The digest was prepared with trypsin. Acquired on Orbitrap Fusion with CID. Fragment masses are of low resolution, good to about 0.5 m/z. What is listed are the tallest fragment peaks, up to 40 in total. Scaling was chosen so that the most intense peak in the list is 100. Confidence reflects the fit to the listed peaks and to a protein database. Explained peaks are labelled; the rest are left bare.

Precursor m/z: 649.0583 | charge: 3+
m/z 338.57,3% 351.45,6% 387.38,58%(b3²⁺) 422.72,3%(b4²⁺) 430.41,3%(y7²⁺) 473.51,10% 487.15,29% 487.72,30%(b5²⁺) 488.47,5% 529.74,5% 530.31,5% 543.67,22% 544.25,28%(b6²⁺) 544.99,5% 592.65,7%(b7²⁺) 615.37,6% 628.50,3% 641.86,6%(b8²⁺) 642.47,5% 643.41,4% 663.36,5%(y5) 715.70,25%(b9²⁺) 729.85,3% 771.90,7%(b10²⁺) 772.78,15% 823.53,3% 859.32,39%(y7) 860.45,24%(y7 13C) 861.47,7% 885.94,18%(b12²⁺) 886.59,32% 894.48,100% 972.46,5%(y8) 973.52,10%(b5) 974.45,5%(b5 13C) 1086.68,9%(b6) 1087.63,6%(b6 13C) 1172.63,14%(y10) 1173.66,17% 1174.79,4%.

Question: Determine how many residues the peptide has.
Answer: Peptide length = 13 residues.

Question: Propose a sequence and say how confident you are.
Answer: (+229.16)-AK(+229.16)DAEIPVFLLDR (99%)

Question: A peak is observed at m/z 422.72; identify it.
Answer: The peak at m/z 422.72 is assigned to b4²⁺, which represents the first 4 residues (AKDA), charge 2+.

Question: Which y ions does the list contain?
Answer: y5, y7, y8 and y10.

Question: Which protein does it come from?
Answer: Galactofuranose-binding protein YtfQ (ytfQ, P39325), residues 100 to 112.